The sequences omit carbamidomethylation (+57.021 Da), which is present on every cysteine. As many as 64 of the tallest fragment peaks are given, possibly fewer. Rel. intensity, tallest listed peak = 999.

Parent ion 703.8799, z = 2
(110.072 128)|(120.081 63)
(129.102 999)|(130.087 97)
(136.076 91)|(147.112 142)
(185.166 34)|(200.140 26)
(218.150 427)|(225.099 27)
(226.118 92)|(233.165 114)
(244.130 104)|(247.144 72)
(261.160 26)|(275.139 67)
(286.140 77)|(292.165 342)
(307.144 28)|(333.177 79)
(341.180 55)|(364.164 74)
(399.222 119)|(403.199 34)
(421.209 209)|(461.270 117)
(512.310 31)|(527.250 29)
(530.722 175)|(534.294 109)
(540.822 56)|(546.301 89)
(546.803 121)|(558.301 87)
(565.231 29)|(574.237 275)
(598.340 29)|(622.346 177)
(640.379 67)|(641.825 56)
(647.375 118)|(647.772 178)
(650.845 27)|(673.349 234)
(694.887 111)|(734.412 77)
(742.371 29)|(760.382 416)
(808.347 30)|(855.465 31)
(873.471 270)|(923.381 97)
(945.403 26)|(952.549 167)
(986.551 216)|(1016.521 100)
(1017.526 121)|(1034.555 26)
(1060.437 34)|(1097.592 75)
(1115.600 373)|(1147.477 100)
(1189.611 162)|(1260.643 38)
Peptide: YKELLSPDKDAK, probability 0.99
Mods: none; Precursor mass error: -0.0 ppm; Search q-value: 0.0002; Protein: Aconitate hydratase, mitochondrial (PSYICH_LOCUS15597, A0A9P0GMS2); Residues: 328-339; Precursor neutral mass: 1405.745 Da
Interpreted peaks:
(110.072 128) (none)|(120.081 63) (none)
(129.102 999) (y1-H2O)|(130.087 97) (y1-NH3)
(136.076 91) (Imm-Y)|(147.112 142) (y1)
(185.166 34) (none)|(200.140 26) (y2-H2O)
(218.150 427) (y2)|(225.099 27) (none)
(226.118 92) (none)|(233.165 114) (none)
(244.130 104) (int(DK))|(247.144 72) (none)
(261.160 26) (none)|(275.139 67) (b2-NH3)
(286.140 77) (none)|(292.165 342) (b2)
(307.144 28) (none)|(333.177 79) (y3)
(341.180 55) (int(PDK))|(364.164 74) (none)
(399.222 119) (none)|(403.199 34) (b3-H2O)
(421.209 209) (b3)|(461.270 117) (y4)
(512.310 31) (none)|(527.250 29) (none)
(530.722 175) (none)|(534.294 109) (b4)
(540.822 56) (none)|(546.301 89) (none)
(546.803 121) (none)|(558.301 87) (y10++)
(565.231 29) (none)|(574.237 275) (none)
(598.340 29) (none)|(622.346 177) (y11++)
(640.379 67) (none)|(641.825 56) (none)
(647.375 118) (b5)|(647.772 178) (none)
(650.845 27) (none)|(673.349 234) (y6)
(694.887 111) (none)|(734.412 77) (b6)
(742.371 29) (y7-H2O)|(760.382 416) (y7)
(808.347 30) (none)|(855.465 31) (y8-H2O)
(873.471 270) (y8)|(923.381 97) (none)
(945.403 26) (none)|(952.549 167) (none)
(986.551 216) (y9)|(1016.521 100) (none)
(1017.526 121) (none)|(1034.555 26) (none)
(1060.437 34) (none)|(1097.592 75) (y10-H2O)
(1115.600 373) (y10)|(1147.477 100) (none)
(1189.611 162) (b10)|(1260.643 38) (b11)

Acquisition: The sample analysed here came from Psylliodes chrysocephalus. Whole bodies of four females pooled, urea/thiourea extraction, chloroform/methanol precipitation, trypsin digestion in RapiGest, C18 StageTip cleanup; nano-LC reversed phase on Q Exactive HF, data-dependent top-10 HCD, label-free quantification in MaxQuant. Protease used: trypsin. Peptide fragmentation: HCD.